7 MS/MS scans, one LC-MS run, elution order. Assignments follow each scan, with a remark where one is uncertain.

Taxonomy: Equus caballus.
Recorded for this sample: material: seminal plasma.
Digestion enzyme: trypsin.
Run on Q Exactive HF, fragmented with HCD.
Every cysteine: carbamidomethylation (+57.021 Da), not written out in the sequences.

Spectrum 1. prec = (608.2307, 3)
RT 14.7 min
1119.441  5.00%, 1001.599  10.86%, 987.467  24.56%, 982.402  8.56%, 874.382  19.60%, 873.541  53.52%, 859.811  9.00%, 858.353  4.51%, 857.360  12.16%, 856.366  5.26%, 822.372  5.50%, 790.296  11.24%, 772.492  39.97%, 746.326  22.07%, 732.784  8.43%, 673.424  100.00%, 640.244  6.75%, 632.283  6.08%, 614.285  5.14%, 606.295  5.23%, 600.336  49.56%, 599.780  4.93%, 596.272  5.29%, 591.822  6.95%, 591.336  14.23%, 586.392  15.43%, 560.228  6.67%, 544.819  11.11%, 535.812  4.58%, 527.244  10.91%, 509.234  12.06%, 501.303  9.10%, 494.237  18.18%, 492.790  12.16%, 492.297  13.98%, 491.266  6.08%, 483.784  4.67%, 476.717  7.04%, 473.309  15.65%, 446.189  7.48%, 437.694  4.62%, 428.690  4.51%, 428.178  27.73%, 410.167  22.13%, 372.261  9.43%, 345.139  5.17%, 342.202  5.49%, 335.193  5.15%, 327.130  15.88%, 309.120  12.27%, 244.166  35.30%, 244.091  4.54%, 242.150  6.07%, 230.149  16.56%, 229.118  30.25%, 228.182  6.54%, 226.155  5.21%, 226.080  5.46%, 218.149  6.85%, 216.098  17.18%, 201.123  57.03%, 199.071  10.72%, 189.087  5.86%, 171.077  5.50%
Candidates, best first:
  NEDNACHCSEDCLAK (prob. 0.99)
PTMs: only the fixed ones; Monoisotopic mass: 1821.6716 Da; Protein's organism: Equus caballus; Neutral mass: 1821.670 Da
Marked peaks: y2+ +AK = 218.149 | y4+ +CL = 491.266 | y5+ +D = 606.295 | y7+ +SE = 822.372 | y8+ +C = 982.402 | y9+ +H = 1119.441 | y9++ = 560.228 | y10++ +C = 640.244 | y12++ +NA = 732.784 | y13++ +D = 790.296 | b2+ +NE = 244.091 | y2-NH3+ = 201.123 | b2-H2O+ = 226.080 | a2+ = 216.098
Likely co-fragmented peptide: DILQNCHTSK, charge 2, m/z 608.29; its peaks: b2+ = 229.118 | y3+ = 335.193 | b3+ = 342.202 | y5+ = 632.283 | y6+ = 746.326 | y7+ = 874.382 | y8+ = 987.467

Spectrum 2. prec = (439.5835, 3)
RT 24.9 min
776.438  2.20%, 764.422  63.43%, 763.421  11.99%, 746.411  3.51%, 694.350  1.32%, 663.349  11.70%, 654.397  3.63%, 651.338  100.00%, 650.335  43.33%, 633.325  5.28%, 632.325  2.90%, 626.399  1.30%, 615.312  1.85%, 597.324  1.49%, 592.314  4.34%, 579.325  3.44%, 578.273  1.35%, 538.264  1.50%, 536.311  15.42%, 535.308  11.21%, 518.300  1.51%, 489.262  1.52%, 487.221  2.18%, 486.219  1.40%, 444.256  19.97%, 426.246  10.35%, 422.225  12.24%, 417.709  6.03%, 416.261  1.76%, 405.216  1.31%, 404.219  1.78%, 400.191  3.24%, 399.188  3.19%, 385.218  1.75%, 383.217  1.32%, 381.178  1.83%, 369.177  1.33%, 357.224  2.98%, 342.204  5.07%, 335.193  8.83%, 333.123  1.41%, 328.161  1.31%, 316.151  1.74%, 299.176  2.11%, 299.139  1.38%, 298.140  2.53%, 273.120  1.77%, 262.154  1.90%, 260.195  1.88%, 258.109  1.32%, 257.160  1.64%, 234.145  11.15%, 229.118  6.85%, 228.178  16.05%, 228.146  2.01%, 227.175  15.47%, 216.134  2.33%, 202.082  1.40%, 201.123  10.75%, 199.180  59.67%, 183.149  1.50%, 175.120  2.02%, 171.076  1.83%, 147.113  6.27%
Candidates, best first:
  RTVSPLASNMLK (prob. 0.90)
PTMs: none; Monoisotopic mass: 1315.7282 Da; Neutral mass: 1315.729 Da
Marked peaks: y1+ +K = 147.113 | y2+ +L = 260.195 | y5+ +SNM = 592.314 | y6+ +A = 663.349 | y7+ +L = 776.438 | b3+ +RTV = 357.224 | b4+ +S = 444.256 | b6+ +PL = 654.397 | b4-H2O+ = 426.246 | b5-H2O++ = 262.154 | a4+ = 416.261 | a6+ = 626.399
Likely co-fragmented peptide: ILDLSTSK, charge 2, m/z 438.76; its peaks: b2+ = 227.175 | y2+ = 234.145 | y3+ = 335.193 | b3+ = 342.204 | y4+ = 422.225 | y5+ = 535.308 | y6+ = 650.335 | y7+ = 763.421

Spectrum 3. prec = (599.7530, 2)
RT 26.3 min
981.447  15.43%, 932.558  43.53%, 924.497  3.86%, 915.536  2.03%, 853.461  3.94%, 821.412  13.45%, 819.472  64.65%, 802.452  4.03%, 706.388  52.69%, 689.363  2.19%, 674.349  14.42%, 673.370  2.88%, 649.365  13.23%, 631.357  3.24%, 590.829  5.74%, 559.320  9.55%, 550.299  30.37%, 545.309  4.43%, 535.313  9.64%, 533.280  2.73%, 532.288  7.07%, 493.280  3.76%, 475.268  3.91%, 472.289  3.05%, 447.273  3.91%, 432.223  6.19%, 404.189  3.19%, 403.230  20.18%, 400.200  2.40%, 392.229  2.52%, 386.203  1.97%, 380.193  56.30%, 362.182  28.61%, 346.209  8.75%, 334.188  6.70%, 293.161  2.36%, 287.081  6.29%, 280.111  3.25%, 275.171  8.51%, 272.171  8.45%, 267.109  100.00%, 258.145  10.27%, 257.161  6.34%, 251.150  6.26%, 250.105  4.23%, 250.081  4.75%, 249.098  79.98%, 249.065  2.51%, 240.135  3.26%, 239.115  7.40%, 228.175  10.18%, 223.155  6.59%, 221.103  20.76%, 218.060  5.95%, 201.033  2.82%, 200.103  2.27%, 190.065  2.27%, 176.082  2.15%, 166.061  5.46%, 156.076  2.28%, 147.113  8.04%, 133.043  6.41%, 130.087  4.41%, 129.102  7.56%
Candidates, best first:
  GCCFDSSIPR (prob. 0.90)
PTMs: only the fixed ones; Monoisotopic mass: 1197.4907 Da; Protein's organism: Equus caballus; Neutral mass: 1197.491 Da
Marked peaks: y2+ +PR = 272.171 | y4+ +SI = 472.289 | y5+ +S = 559.320 | y6+ +D = 674.349 | y7+ +F = 821.412 | y8+ +C = 981.447 | b2+ +GC = 218.060 | a2+ = 190.065 | imm. C(cam) = 133.043
Likely co-fragmented peptide: EHIIGVFGAQK, charge 2, m/z 599.83; its peaks: y1+ = 147.113 | b2+ = 267.109 | y2+ = 275.171 | y3+ = 346.209 | b3+ = 380.193 | y4+ = 403.230 | b4+ = 493.280 | b5+ = 550.299 | b6+ = 649.365 | y7+ = 706.388 | y8+ = 819.472 | b8+ = 853.461 | b9+ = 924.497 | y9+ = 932.558

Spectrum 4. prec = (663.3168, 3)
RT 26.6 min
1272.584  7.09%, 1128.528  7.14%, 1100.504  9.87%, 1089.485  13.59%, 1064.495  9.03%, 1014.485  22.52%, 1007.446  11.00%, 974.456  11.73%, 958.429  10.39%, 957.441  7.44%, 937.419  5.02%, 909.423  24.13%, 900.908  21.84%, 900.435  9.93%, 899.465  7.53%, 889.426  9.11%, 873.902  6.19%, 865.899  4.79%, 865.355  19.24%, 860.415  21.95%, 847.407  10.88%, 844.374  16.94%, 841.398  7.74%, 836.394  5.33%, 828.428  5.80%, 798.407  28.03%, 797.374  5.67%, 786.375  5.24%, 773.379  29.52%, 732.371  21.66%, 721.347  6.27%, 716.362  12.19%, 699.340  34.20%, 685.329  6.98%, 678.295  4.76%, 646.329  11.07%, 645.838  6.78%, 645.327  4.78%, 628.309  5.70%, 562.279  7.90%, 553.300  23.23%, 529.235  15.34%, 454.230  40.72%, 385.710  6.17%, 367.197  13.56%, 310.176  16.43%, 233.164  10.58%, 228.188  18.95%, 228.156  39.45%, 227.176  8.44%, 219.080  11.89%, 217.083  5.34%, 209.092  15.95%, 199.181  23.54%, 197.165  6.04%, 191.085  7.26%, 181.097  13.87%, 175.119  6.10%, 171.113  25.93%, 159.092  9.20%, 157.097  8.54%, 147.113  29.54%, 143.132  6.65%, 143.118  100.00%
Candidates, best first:
  GIAGREDVTDNSGYVSGYK (prob. 0.99)
PTMs: none; Monoisotopic mass: 1986.9283 Da; Protein's organism: Equus caballus; Neutral mass: 1986.929 Da
Marked peaks: y1+ +K = 147.113 | y2+ +Y = 310.176 | y3+ +G = 367.197 | y4+ +S = 454.230 | y5+ +V = 553.300 | y6+ +Y = 716.362 | y7+ +G = 773.379 | y8+ +S = 860.415 | y9+ +N = 974.456 | y10+ +D = 1089.485 | y16++ = 873.902 | y17++ +A = 909.423 | b2+ +GI = 171.113 | b7+ = 699.340 | b8+ +V = 798.407 | b9+ +T = 899.465 | b10+ +D = 1014.485 | b11+ +N = 1128.528 | b13+ +SG = 1272.584 | y17-NH3++ = 900.908 | a2+ = 143.118 | int. TD = 217.083

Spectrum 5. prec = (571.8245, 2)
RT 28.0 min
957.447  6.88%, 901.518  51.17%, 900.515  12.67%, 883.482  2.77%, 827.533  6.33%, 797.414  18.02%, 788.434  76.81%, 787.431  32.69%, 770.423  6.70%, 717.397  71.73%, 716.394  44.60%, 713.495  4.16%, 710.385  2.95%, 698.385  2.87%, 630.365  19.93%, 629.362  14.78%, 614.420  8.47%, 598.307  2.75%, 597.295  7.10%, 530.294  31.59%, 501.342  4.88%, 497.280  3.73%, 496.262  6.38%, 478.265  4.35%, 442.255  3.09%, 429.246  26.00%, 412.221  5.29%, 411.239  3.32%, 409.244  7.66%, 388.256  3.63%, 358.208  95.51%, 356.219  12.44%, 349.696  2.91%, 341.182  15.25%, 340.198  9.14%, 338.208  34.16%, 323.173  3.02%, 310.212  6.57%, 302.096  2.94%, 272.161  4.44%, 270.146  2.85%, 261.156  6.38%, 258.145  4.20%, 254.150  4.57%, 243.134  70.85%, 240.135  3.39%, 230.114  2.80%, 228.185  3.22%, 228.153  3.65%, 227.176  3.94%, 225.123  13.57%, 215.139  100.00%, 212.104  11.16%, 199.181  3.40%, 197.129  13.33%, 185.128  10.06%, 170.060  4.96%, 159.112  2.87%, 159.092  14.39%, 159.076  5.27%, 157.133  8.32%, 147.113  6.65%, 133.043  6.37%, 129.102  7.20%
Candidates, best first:
  ELLASVTAPNK (prob. 0.99)
PTMs: none; Monoisotopic mass: 1141.6343 Da; Neutral mass: 1141.634 Da
Marked peaks: y1+ +K = 147.113 | y2+ +N = 261.156 | y3+ +P = 358.208 | y4+ +A = 429.246 | y5+ +T = 530.294 | y6+ +V = 629.362 | y7+ +S = 716.394 | y8+ +A = 787.431 | y9+ +L = 900.515 | b2+ +EL = 243.134 | b3+ +L = 356.219 | y1-H2O+ = 129.102 | y3-H2O+ = 340.198 | y3-NH3+ = 341.182 | y4-H2O+ = 411.239 | y4-NH3+ = 412.221 | y7-H2O+ = 698.385 | y7-H2O++ = 349.696 | y9-NH3+ = 883.482 | b2-H2O+ = 225.123 | b3-H2O+ = 338.208 | b4-H2O+ = 409.244 | a2+ = 215.139 | int. LA-CO = 157.133 | int. AS = 159.076 | int. LA = 185.128 | int. LL-CO = 199.181 | int. PN = 212.104 | int. LL = 227.176 | int. ASV-H2O = 240.135 | int. LAS-H2O = 254.150 | int. ASV = 258.145 | int. TAP = 270.146 | int. LAS = 272.161

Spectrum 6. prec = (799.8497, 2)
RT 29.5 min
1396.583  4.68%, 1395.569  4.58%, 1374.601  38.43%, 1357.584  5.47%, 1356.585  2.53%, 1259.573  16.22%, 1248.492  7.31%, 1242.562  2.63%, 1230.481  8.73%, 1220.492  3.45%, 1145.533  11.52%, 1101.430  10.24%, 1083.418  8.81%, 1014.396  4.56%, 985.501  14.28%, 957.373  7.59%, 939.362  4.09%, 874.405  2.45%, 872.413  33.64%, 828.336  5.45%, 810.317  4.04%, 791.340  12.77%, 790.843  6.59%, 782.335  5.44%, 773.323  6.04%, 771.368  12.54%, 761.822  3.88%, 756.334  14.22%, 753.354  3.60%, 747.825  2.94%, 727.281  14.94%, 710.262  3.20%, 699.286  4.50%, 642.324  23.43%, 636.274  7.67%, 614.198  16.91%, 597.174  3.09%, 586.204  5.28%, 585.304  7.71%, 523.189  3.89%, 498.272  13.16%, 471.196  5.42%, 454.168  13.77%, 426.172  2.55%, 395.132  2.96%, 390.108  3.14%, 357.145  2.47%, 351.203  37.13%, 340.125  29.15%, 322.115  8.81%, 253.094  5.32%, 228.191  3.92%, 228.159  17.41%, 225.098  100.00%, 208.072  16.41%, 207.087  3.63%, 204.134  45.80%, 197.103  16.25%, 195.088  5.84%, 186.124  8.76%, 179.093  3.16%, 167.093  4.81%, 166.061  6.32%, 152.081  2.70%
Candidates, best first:
  SHDNCITEGSFFGK (prob. 0.99)
PTMs: only the fixed ones; Monoisotopic mass: 1597.6831 Da; Protein's organism: Equus caballus; Neutral mass: 1597.685 Da
Marked peaks: y2+ +GK = 204.134 | y3+ +F = 351.203 | y4+ +F = 498.272 | y5+ +S = 585.304 | y6+ +G = 642.324 | y7+ +E = 771.368 | y8+ +T = 872.413 | y9+ +I = 985.501 | y10+ +C = 1145.533 | y11+ +N = 1259.573 | y12+ +D = 1374.601 | y13++ +H = 756.334 | b2+ +SH = 225.098 | b3+ +D = 340.125 | b4+ +N = 454.168 | b5+ +C = 614.198 | b6+ +I = 727.281 | b7+ +T = 828.336 | b8+ +E = 957.373 | b9+ +G = 1014.396 | b10+ +S = 1101.430 | b11+ +F = 1248.492 | b12+ +F = 1395.569 | y2-H2O+ = 186.124 | y7-H2O+ = 753.354 | y12-H2O+ = 1356.585 | y12-NH3+ = 1357.584 | y13-NH3++ = 747.825 | b2-H2O+ = 207.087 | b3-H2O+ = 322.115 | b5-NH3+ = 597.174 | b6-NH3+ = 710.262 | b7-H2O+ = 810.317 | b8-H2O+ = 939.362 | b10-H2O+ = 1083.418 | b11-H2O+ = 1230.481 | a2+ = 197.103 | a4+ = 426.172 | a5+ = 586.204 | a6+ = 699.286 | precursor-H2O++ = 790.843 | precursor-NH3++ = 791.340 | int. HD = 253.094 | int. DNC = 390.108 | b12+ M+1 = 1396.583

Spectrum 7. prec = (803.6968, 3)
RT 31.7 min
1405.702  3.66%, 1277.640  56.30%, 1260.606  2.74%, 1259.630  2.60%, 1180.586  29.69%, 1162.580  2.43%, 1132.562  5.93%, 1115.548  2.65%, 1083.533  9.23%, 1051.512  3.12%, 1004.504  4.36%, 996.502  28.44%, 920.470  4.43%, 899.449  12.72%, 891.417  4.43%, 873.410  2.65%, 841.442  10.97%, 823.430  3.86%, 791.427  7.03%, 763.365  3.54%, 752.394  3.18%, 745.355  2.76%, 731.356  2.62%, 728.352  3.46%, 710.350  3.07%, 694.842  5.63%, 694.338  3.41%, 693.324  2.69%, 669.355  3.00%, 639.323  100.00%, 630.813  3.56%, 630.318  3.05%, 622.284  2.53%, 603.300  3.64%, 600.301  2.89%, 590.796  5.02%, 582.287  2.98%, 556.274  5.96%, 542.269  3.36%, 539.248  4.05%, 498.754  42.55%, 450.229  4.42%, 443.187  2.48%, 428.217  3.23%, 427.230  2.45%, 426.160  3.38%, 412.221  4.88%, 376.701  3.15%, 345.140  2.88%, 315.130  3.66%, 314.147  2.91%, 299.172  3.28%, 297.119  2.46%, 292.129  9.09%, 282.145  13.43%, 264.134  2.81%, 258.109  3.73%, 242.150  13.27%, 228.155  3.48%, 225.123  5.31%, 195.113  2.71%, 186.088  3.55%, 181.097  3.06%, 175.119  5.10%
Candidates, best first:
  TNELEQEQEQEMEGSSLTAQK (prob. 0.60)
Neutral mass: 2408.069 Da
Marked peaks: y8+ = 791.427 | y9+ +E = 920.470 | y10+ +M = 1051.512 | b3+ +TNE = 345.140
Likely co-fragmented peptide: IQGQELTAYQPPSPPAQSGFHR, charge 3, m/z 803.74; its peaks: y1+ = 175.119 | b2+ = 242.150 | b3+ = 299.172 | b4+ = 427.230 | b5+ = 556.274 | y5+ = 603.300 | b6+ = 669.355 | y6+ = 731.356 | b8+ = 841.442 | y8+ = 899.449 | y9+ = 996.502 | b9+ = 1004.504 | y10+ = 1083.533 | b10+ = 1132.562 | y11+ = 1180.586 | y12+ = 1277.640 | y13+ = 1405.702